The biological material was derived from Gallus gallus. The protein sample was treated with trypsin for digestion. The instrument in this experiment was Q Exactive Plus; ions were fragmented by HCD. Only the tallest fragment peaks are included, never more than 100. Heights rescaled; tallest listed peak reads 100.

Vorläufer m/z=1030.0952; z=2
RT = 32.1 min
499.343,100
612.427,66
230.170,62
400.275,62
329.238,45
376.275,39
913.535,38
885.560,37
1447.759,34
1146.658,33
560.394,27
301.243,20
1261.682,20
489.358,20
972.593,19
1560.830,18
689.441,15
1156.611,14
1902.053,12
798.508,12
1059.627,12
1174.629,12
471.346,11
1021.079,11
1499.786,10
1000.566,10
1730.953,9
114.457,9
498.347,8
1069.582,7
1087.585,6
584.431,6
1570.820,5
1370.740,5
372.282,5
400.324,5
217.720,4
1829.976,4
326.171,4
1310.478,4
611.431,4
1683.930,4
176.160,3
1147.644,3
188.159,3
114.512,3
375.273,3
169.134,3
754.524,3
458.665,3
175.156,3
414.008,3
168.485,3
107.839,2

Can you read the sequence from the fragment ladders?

The neutral mass is 2058.176 Da for the 2+ precursor at m/z 1030.0952.

y series, read from the C-terminus, starting from water plus a proton (19.018):
y1 376.275: +357.257 = K(+229.16)
y2 489.358: +113.083 = L/I
y3 560.394: +71.036 = A
y4 689.441: +129.047 = E
y6 885.560: +196.119 = a gap that may be P + V (this step gives no order)
y7 972.593: +87.033 = S
y8 1059.627: +87.034 = S
y9 1146.658: +87.031 = S
y10 1261.682: +115.024 = D
y11 1447.759: +186.077 = W
y12 1560.830: +113.071 = L/I
y14 1730.953: +170.123 = a gap that may be A + V, or G + L/I (this step gives no order)
Gap from the last y ion to MH+: 328.23 = V with the terminal +229.16

From the N-terminus, the b series, with one proton (1.007) as its origin:
b1 329.238: +328.231 = V with the terminal +229.16
b2 400.275: +71.037 = A
b3 499.343: +99.068 = V
b4 612.427: +113.084 = L/I
b5 798.508: +186.081 = W
b6 913.535: +115.027 = D
b7 1000.566: +87.031 = S
b8 1087.585: +87.019 = S
b9 1174.629: +87.044 = S
b11 1370.740: +196.111 = a gap that may be P + V (this step gives no order)
b12 1499.786: +129.046 = E
b13 1570.820: +71.034 = A
The last b ion falls 470.35 short of MH+ minus water, which corresponds to a gap that may be K(+229.16) + L/I (this step gives no order)

So far the sequence reads (tmt)-VAVLWDSSS<gap 196.111>EALK(tmt), with masses in place of the unread parts. L = Leu or Ile.

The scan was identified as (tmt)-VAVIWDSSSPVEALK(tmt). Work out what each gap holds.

Gap 196.111 -> PV (196.121)
The whole peptide comes to 2058.177 Da, against 2058.176 measured.

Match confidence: confident, 99%
Assignments:
230.17 → cleaved tag
301.24 → a1
326.17 → PVE internal
329.24 → b1
372.28 → a2
376.28 → y1
400.28 → b2
471.35 → a3
489.36 → y2
499.34 → b3
560.39 → y3
584.43 → a4
612.43 → b4
689.44 → y4
798.51 → b5
885.56 → y6
913.54 → b6
972.59 → y7
1000.57 → b7
1021.08 → p-H2O^2
1059.63 → y8
1069.58 → b8-H2O
1087.59 → b8
1146.66 → y9
1156.61 → b9-H2O
1174.63 → b9
1261.68 → y10
1370.74 → b11
1447.76 → y11
1499.79 → b12
1560.83 → y12
1570.82 → b13
1683.93 → b14
1730.95 → y14